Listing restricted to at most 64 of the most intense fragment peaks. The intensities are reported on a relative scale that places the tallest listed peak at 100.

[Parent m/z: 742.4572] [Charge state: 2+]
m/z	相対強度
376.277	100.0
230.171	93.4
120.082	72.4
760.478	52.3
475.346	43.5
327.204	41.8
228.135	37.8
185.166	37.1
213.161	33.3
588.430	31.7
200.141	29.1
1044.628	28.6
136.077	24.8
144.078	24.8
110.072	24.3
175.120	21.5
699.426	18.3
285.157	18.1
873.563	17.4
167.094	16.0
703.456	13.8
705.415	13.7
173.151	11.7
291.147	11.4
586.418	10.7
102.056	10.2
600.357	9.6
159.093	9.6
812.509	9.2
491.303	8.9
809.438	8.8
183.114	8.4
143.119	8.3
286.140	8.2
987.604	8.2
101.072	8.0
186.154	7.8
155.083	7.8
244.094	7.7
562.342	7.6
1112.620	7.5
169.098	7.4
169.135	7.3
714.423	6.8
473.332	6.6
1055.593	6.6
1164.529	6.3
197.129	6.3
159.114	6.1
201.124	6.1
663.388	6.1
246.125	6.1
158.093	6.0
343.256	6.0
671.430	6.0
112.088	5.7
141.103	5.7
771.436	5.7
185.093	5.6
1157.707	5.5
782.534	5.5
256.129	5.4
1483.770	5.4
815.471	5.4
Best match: VINLGNLGDIVK(tmt) (confident)
Calculated mass: 1482.8973 Da
Mass error: +1.7 ppm
Intensity explained: 48%
Backbone bonds with an ion: 10 of 11
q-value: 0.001
Protein's organism: Cupriavidus necator
Precursor neutral mass: 1482.900 Da
Order not fixed by the main ion series: V1-I2
Fragment matches:
376.277 y1
475.346 y2
588.430 y3
703.456 y4
760.478 y5
873.563 y6
987.604 y7
1044.628 y8
1157.707 y9
213.161 b2
327.204 b3
185.166 a2
285.157 internal NLG
286.140 internal LGD
230.171 intact tag

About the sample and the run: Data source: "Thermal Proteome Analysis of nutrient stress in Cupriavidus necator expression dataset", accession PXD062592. Origin (species): Cupriavidus necator H16. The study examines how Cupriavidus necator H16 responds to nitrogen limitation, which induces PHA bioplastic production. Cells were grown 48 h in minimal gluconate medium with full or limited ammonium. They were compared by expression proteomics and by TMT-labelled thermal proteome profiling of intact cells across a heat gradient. The sample: strain: H16; material: cells. The protease here was trypsin. MS instrument: Q Exactive. Where isotope peaks gave a fragment's charge, it was converted to its singly charged m/z.